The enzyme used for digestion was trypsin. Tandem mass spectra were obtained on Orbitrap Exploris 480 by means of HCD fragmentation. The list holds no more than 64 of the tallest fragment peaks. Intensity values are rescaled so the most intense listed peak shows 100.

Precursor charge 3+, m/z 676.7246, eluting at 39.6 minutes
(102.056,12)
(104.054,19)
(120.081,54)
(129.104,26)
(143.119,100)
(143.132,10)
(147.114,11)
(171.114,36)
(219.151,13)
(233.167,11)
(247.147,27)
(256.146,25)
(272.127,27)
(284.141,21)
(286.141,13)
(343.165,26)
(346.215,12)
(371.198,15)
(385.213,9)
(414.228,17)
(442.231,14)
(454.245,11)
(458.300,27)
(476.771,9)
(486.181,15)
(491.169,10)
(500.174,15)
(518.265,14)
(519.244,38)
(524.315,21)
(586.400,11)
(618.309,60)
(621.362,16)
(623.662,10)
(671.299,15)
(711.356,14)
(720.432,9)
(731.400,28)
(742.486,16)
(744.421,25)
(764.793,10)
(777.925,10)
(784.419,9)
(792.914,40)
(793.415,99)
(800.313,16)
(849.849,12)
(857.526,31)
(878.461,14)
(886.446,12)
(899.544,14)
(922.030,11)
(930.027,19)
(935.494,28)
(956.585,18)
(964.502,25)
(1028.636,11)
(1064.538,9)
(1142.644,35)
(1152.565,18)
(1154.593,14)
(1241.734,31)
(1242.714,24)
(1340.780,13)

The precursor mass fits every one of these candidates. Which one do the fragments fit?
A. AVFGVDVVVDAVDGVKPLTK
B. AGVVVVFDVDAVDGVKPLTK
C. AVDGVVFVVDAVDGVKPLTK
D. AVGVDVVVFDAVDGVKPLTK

Best fit: C
Number of matched b and y ions: 13 for A, 9 for B, 15 for C and 10 for D.

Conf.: 99%
What each peak is: 120.081 is Imm-F, 129.104 is y1-H2O, 143.119 is a2, 147.114 is y1, 171.114 is b2, 272.127 is int VDG, 286.141 is b3, 343.165 is b4, 346.215 is int VVF, 385.213 is int VVDA, 442.231 is b5, 458.300 is y4, 586.400 is y5, 621.362 is y12^2, 742.486 is y7, 744.421 is y14^2, 857.526 is y8, 956.585 is y9, 1142.644 is y11, 1241.734 is y12, 1340.780 is y13
Probable second peptide in the scan: LPVDVPVDEMGFIVGGEEK, charge 3, m/z 677.35; its peaks: 519.244 is y5, 618.309 is y6, 720.432 is b7, 731.400 is y7, 878.461 is y8, 935.494 is y9, 964.502 is b9, 1152.565 is b11